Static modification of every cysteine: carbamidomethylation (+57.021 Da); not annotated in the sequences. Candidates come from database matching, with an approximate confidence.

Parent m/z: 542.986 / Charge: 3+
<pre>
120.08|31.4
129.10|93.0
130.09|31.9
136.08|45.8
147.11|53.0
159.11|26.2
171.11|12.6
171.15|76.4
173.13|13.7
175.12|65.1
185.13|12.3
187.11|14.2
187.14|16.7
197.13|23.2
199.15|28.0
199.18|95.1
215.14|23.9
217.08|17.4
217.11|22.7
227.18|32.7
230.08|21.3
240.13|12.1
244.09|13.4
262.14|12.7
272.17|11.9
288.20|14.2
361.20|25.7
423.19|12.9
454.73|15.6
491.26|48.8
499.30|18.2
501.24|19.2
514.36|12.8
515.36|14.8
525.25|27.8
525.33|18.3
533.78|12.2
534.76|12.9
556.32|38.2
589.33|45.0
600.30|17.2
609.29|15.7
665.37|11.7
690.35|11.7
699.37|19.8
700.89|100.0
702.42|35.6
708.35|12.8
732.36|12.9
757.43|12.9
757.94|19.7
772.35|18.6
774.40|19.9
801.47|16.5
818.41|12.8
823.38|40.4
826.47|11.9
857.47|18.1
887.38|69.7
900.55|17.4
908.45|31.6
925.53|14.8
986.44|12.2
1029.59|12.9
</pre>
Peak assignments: 147.11 = y1 | 262.14 = y2 | 589.33 = y5 | 702.42 = y6 | 801.47 = y7 | 900.55 = y8 | 1029.59 = y9 | 665.37 = y12++ | 700.89 = y13++ | 757.43 = y14++ | 227.18 = b2 | 826.47 = b8 | 925.53 = b9 | 129.10 = y1-H2O | 130.09 = y1-NH3 | 187.11 = y3-NH3++ | 199.18 = a2 | 244.09 = internal AGD | 757.94 = y14++ iso1
ID: IIAGDKEVVIAQKDK [99%]
Modified residues: none; Chemical formula: C72H127N19O23; Bond coverage: 10 of 14; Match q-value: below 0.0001; Protein's organism: Mus musculus; Precursor neutral mass: 1625.936 Da

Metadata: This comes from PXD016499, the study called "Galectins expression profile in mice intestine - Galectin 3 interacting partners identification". The sample was obtained from Mus musculus. Conditions of this sample: strain: C57BL/6; material: jejunum enterocytes. Digestion was done with trypsin. Fragmentation by HCD.